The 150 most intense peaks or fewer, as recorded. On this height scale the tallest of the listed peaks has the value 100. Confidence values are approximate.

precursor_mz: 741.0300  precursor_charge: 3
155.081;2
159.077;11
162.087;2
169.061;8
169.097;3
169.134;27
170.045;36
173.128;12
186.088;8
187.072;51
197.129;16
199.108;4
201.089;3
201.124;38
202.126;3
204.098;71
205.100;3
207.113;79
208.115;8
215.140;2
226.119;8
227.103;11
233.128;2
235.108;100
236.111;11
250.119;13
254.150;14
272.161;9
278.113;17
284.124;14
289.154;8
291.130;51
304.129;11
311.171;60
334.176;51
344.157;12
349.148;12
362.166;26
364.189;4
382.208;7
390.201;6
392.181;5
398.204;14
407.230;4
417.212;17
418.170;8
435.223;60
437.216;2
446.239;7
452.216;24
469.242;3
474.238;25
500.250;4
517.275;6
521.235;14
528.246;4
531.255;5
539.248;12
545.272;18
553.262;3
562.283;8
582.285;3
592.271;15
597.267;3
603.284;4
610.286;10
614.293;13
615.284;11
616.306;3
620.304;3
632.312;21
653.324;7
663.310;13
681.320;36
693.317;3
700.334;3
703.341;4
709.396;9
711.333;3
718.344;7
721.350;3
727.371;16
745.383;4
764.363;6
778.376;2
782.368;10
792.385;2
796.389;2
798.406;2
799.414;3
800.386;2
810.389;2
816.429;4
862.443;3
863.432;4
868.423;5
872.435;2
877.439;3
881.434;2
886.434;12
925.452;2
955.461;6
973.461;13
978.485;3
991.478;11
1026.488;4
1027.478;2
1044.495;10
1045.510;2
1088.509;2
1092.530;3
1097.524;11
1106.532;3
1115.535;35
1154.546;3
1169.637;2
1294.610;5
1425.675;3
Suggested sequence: AYVTPEGPASAAPVNYASLASGQ (0.99)
Modifications: none
Molecular formula: C98H149N25O34
Precursor error: -0.8 ppm
Cleavages seen: 13 of 22
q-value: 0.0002
Protein match: 3-oxoacyl-[acyl-carrier-protein] reductase (BJF96_g6287, A0A366NFM8)
Observed mass: 2220.068 Da
Order taken from the database: A1-Y2, P5-G7, P8-A9, P13-N15, Y16-A17, S18-L19, G22-Q23
Fragment matches: {"155.08": "internal GP", "159.08": "internal AS", "169.10": "internal PA", "169.13": "internal PV-CO", "173.13": "internal VT-CO", "186.09": "y2-H2O+", "187.07": "y2-NH3+", "197.13": "internal PV", "199.11": "internal TP", "201.12": "internal VT", "202.13": "internal VT M+1", "204.10": "y2+", "205.10": "y2+ M+1", "207.11": "a2+", "208.12": "a2+ M+1", "226.12": "internal GPA", "227.10": "internal PE", "235.11": "b2+", "236.11": "b2+ M+1", "250.12": "internal NY-CO", "254.15": "internal ASL-H2O", "272.16": "internal ASL", "278.11": "internal NY", "284.12": "internal PEG", "291.13": "y3+", "311.17": "internal PVN", "334.18": "b3+", "344.16": "y4-H2O+", "349.15": "internal NYA", "362.17": "y4+", "364.19": "internal YVT", "382.21": "internal APVN", "398.20": "internal PASAA", "407.23": "a4+", "417.21": "b4-H2O+", "435.22": "b4+", "452.22": "internal PEGPA", "474.24": "internal PVNY", "539.25": "internal PEGPAS", "545.27": "internal PVNYA", "562.28": "y6+", "700.33": "b7-H2O+", "718.34": "b7+", "778.38": "y8-H2O+", "796.39": "y8+", "868.42": "b9-H2O+", "886.43": "b9+", "973.46": "b10+", "991.48": "y10-H2O+", "1026.49": "b11-H2O+", "1044.50": "b11+", "1097.52": "b12-H2O+", "1115.54": "b12+"}

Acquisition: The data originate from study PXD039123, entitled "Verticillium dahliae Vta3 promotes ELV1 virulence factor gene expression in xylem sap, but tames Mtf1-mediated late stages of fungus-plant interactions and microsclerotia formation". Species sampled: Verticillium dahliae JR2. The study examines how the transcription factor Vta3 of the tomato wilt fungus Verticillium dahliae controls virulence genes and the regulator Mtf1. For proteomics, GFP-Trap pull-downs from the wild type, a free-GFP strain and a Vta3-GFP strain tested whether Mtf1 co-purifies with Vta3. The sample: strain: JR2; material: mycelium; medium: potato dextrose medium; time: 5 days growth; extract: GFP-Trap pull-down eluate. Protease: trypsin. Acquired on Q Exactive HF. Processing: isotope clusters collapsed and converted to charge 1; other peaks left as measured.